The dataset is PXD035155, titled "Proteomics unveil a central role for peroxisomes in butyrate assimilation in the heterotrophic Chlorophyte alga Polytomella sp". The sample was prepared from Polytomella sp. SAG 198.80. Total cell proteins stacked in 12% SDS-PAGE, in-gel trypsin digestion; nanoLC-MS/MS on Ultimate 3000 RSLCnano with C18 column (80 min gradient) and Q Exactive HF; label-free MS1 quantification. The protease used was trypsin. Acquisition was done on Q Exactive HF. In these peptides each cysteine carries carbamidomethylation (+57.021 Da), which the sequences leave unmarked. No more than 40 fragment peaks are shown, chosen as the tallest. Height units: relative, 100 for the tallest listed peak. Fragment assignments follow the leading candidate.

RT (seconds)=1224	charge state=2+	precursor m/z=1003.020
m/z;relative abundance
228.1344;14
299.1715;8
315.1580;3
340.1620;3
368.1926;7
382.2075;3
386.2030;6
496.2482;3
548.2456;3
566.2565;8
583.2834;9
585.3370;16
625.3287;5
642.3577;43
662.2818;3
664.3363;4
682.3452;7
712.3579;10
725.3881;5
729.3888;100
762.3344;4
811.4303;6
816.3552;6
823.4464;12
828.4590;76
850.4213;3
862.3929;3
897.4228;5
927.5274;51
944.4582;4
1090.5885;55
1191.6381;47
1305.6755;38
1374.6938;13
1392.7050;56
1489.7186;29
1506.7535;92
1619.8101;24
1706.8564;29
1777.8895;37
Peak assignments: 585.3370 y5, 642.3577 y6 +G, 729.3888 y7 +S, 828.4590 y8 +V, 927.5274 y9 +V, 1090.5885 y10 +Y, 1191.6381 y11 +T, 1305.6755 y12 +N, 1392.7050 y13 +S, 1506.7535 y14 +N, 1706.8564 y16 +SL, 1777.8895 y17 +A, 228.1344 b2 +VQ, 299.1715 b3 +A, 386.2030 b4 +S, 625.3287 y6-NH3, 712.3579 y7-NH3, 811.4303 y8-NH3, 1374.6938 y13-H2O, 1489.7186 y14-NH3, 368.1926 b4-H2O, 682.3452 b7-H2O, 340.1620 int PNQ
Putative peptide: VQASLNSNTYVVSGPNQVK - high
Elemental formula: C86H141N25O30
Calculated monoisotopic mass: 2004.0276 Da
Explained intensity: 88%
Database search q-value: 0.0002
Order taken from the database: V1-Q2, P15-K19